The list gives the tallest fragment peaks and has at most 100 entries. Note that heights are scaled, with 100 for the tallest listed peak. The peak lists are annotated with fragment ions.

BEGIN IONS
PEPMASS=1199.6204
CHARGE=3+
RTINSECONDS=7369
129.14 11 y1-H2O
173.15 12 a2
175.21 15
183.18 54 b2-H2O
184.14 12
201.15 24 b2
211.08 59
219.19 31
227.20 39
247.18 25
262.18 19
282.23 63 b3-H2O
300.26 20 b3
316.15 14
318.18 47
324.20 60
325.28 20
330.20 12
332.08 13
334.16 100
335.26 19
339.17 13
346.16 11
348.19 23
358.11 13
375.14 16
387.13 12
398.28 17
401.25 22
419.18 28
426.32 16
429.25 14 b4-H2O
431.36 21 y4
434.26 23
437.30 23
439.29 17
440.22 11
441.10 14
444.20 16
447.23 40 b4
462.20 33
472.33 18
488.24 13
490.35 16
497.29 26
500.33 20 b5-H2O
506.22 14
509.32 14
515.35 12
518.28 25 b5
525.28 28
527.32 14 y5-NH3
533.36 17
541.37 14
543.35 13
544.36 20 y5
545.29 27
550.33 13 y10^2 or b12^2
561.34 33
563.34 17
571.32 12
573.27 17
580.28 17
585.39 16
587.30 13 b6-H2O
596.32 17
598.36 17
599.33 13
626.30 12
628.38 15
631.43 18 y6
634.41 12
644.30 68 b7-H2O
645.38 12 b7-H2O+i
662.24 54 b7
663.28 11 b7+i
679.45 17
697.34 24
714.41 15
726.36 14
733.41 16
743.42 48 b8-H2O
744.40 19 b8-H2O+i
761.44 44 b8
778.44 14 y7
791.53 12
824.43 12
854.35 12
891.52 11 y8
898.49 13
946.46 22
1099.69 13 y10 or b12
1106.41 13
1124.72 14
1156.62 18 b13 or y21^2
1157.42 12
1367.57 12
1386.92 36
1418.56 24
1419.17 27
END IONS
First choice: VTVM(ox)ASGVPAGLGEPVFDRLDADIAHALM(ox)SINAVK - 0.90
Precursor error: +0.4 ppm
Bonds covered: 11 of 34
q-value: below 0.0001

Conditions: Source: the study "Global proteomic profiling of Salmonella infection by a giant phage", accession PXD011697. The proteins had been digested by trypsin. Tandem mass spectra were obtained on Orbitrap Fusion Lumos. Low-resolution MS/MS; allow 0.5 m/z on fragment masses.